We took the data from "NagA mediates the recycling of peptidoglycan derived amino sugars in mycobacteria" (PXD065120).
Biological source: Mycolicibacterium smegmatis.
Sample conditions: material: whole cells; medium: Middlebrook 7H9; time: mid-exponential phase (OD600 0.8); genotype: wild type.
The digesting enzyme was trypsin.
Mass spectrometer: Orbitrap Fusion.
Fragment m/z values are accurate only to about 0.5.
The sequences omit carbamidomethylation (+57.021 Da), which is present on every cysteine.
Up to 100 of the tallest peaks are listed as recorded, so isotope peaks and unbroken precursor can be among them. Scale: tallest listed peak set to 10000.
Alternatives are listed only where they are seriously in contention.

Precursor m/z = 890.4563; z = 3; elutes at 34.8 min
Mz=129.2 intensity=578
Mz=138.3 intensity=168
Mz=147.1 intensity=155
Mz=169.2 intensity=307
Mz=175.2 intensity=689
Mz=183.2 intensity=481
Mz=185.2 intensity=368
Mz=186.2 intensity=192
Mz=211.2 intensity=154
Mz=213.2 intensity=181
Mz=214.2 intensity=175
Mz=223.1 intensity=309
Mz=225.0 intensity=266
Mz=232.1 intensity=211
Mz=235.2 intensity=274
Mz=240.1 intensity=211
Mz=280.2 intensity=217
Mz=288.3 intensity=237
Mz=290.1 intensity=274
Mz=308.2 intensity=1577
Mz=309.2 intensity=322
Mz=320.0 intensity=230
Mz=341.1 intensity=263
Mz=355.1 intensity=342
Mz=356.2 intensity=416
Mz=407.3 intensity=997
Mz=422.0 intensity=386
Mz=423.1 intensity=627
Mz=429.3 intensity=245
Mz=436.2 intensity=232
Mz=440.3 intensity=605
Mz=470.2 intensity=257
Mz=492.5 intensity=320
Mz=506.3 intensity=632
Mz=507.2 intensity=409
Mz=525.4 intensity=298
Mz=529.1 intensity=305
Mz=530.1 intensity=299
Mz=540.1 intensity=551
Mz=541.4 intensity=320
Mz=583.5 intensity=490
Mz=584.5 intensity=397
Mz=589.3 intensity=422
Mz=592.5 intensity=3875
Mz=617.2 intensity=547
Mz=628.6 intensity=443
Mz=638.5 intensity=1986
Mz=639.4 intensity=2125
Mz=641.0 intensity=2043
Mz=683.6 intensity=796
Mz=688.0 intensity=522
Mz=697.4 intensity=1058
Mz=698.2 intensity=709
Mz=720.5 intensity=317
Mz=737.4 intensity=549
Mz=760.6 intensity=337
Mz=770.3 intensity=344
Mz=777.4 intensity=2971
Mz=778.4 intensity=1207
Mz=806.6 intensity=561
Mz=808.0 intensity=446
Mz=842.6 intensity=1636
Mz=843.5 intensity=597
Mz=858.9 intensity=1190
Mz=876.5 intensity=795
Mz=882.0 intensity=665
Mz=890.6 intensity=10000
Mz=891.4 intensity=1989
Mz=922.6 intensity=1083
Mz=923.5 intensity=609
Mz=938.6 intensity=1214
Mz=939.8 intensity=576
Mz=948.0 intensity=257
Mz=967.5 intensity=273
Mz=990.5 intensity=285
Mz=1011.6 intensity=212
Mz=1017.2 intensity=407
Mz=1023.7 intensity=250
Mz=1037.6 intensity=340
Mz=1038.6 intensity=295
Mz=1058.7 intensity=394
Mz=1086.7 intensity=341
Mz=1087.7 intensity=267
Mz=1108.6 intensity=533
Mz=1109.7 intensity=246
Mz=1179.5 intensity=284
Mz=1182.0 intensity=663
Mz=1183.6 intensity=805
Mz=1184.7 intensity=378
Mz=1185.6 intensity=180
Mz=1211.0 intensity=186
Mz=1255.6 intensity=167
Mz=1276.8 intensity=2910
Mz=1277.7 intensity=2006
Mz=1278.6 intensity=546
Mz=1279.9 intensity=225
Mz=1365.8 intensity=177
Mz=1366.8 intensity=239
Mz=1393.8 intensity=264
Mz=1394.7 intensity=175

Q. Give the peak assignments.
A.
175.2  y1
440.3  y4
541.4  y5
638.5  y6
737.4  y7
922.6  y9
1037.6  y10
1108.6  y11
1179.5  y12
1276.8  y13
1182.0  y23++
308.2  b3
777.4  b7
1011.6  b9
1183.6  b11
592.5  b11++
641.0  b12++
1393.8  b13
697.4  b13++
720.5  y7-NH3
808.0  b16-H2O++
280.2  a3
778.4  b7 isotope
923.5  y9 isotope
1109.7  y11 isotope
1184.7  b11 isotope
1277.7  y13 isotope
1394.7  b13 isotope

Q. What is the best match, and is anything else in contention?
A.
1) LGHPTRDPHGDPIPAADGQVPTPPAR, probability 0.99

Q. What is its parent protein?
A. Manganese transport regulator (sirR, I7G0F8), residues 127 to 152.